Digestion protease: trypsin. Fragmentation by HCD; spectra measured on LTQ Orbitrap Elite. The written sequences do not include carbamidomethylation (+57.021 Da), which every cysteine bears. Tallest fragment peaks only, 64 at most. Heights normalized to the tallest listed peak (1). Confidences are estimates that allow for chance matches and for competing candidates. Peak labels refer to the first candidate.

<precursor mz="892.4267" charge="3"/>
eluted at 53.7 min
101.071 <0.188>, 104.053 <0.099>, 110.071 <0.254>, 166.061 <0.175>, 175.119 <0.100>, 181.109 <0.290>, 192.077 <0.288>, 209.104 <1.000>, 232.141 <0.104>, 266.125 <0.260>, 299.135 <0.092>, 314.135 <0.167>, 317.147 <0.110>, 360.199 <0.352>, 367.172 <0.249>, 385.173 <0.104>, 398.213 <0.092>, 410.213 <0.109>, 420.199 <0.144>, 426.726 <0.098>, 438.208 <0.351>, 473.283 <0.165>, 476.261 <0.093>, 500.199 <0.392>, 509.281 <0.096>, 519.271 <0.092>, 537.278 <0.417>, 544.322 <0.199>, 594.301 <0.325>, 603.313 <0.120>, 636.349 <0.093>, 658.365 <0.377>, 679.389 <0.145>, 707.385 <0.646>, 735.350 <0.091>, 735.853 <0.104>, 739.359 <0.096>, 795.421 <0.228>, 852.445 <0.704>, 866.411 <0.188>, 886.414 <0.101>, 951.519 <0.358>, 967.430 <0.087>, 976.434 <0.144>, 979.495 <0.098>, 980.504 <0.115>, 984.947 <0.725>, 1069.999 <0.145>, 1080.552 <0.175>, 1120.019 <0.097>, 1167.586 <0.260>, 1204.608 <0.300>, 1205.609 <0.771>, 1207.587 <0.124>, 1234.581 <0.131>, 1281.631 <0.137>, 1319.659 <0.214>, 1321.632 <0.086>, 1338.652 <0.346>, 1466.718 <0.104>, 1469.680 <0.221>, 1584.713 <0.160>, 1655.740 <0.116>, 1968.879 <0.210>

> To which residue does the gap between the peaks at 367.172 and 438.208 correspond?
With a residue mass of 71.037, alanine (A) matches the gap of 71.036.

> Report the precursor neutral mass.
In daltons, 2674.258, from (m/z − 1.00728) × 3.

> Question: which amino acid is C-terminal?
Arginine (R).

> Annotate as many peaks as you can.
immonium M (104.053), immonium H (110.071), y1 (175.119), a2 (181.109), b2 (209.104), y2 (232.141), b3 (266.125), int. PTD (314.135), y4 (360.199), b4 (367.172), int. PTDA (385.173), y8²⁺ (398.213), a5 (410.213), b5-H2O (420.199), y9²⁺ (426.726), b5 (438.208), y5 (473.283), y10²⁺ (476.261), int. PTDAD (500.199), a6 (509.281), b6-H2O (519.271), b6 (537.278), y6 (544.322), b7 (594.301), y7 (658.365), a8 (679.389), b8 (707.385), y15²⁺ (735.350), y15²⁺ 13C (735.853), y8 (795.421), y9 (852.445), parent-H2O³⁺ (886.414), y10 (951.519), y20-NH3²⁺ (976.434), y20²⁺ (984.947), y22²⁺ (1069.999), y11 (1080.552), y12 (1167.586), y13 (1281.631), y14-NH3 (1321.632), y14 (1338.652), y15 (1469.680), y16 (1584.713), y20 (1968.879)

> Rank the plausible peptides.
{"AHGTAVGLPTDADMGNSEVGHNALGAGR": "99%"}